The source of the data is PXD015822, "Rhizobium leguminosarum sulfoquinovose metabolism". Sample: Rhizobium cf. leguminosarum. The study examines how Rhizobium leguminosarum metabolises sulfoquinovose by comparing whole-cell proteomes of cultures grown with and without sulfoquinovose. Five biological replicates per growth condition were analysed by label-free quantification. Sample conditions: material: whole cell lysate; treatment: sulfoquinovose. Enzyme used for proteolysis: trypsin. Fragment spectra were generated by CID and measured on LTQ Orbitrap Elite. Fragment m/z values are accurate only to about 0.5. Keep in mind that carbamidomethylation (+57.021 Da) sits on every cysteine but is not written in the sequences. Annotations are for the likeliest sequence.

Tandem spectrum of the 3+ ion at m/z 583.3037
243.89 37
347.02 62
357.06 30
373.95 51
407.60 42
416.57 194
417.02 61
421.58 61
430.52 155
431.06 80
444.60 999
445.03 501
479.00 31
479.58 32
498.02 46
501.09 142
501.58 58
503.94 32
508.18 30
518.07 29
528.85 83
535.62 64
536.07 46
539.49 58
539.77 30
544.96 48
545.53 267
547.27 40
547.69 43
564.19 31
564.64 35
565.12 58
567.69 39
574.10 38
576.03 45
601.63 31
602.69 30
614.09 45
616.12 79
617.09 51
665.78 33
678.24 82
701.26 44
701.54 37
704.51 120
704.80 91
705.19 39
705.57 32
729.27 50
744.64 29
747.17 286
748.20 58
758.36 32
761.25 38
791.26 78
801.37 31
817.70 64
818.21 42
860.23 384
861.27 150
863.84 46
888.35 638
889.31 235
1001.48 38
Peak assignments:
243.89 → b2
347.02 → y3
430.52 → b8++
444.60 → y8++
501.09 → y9++
535.62 → b10++
547.27 → y5
616.12 → b6
665.78 → b12++
678.24 → y6
701.26 → b13++
747.17 → b7
748.20 → b7 isotope
791.26 → y7
801.37 → b15++
860.23 → b8
861.27 → b8 isotope
888.35 → y8
889.31 → y8 isotope
1001.48 → y9
Assignment: DKDSVAMLPIMEASLK (very strong)
Mods: none
Chemical formula: C75H130N18O25S2
Calculated monoisotopic mass: 1746.8896 Da
Intensity explained: 56%
Bonds covered: 10 of 15
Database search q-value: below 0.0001
Stretches of unproven order: D1-K2, D3-A6, S14-L15